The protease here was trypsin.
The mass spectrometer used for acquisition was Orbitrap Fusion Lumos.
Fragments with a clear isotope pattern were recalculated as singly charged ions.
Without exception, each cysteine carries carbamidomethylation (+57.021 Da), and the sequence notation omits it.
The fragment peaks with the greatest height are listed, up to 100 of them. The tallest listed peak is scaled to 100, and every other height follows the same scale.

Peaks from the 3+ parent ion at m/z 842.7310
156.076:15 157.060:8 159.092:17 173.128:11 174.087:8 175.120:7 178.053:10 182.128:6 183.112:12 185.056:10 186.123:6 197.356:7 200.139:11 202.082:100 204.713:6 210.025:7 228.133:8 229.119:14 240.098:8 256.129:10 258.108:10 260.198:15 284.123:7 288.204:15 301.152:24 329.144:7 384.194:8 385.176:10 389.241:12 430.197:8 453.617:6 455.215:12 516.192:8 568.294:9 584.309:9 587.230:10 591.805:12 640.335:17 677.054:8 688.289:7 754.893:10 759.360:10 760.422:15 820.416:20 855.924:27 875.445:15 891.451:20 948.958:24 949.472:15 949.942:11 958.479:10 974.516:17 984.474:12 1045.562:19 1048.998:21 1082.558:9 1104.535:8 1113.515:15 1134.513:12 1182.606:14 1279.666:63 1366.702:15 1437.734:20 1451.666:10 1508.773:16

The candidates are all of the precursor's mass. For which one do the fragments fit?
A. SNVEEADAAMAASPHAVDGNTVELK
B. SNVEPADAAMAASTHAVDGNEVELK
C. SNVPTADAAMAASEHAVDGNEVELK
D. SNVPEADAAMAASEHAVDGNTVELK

Candidate A, SNVEEADAAMAASPHAVDGNTVELK. In terms of matched b and y ions, the counts are 24 for A, 7 for B, 5 for C and 11 for D.

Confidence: 99%
Labelled peaks:
174.087: a2
185.056: b2-NH3
202.082: b2
229.119: internal-VE
256.129: internal-ASP
258.108: internal-ADA
260.198: y2
284.123: b3-NH3
301.152: b3
329.144: internal-ADAA
389.241: y3
430.197: b4
591.805: y11++
640.335: y12++
754.893: y15++
760.422: y7
820.416: y16++
855.924: y17++
875.445: y8
891.451: y18++
948.958: y19++
974.516: y9
984.474: y20++
1045.562: y10
1048.998: y21++
1104.535: y22-H2O++
1113.515: y22++
1182.606: y11
1279.666: y12
1366.702: y13
1437.734: y14
1508.773: y15